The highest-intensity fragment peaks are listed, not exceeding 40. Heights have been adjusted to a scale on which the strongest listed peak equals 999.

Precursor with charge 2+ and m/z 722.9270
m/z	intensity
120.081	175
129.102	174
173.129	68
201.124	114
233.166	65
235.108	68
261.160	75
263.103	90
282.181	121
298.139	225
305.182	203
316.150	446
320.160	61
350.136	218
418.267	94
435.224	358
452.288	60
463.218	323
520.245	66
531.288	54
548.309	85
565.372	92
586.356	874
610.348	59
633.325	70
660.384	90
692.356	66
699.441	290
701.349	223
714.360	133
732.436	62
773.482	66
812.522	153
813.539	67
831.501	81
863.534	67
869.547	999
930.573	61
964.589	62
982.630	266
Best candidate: LSDFIGIIPAITGK
P(correct): 99%
Formula: C68H113N15O19
Mass error: +4.0 ppm
From protein: Magnesium chelatase subunit Chll (Celly_2532, F0RIK5)
Protein's organism: Cellulophaga lytica
Observed mass: 1443.839 Da
Order taken from the database: L1-S2, P9-A10, T12-K14
Annotation:
- immonium F, 120.081
- y1-H2O, 129.102
- a2, 173.129
- b2, 201.124
- int FI-CO, 233.166
- int DF-CO, 235.108
- int FI, 261.160
- int DF, 263.103
- int IPA, 282.181
- b3-H2O, 298.139
- y3, 305.182
- b3, 316.150
- int SDF, 350.136
- y4, 418.267
- a4, 435.224
- b4, 463.218
- y6, 586.356
- b6, 633.325
- y7, 699.441
- y8, 812.522
- y9, 869.547
- y10, 982.630

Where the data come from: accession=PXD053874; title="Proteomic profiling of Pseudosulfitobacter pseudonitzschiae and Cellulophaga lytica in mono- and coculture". Species in the dataset: Cellulophaga lytica and Pseudosulfitobacter pseudonitzschiae. Experimental condition: material: cells from agar colonies; medium: RMAR agar (1.2% agar). Cleaved with trypsin. Acquisition: HCD on Orbitrap Exploris 480.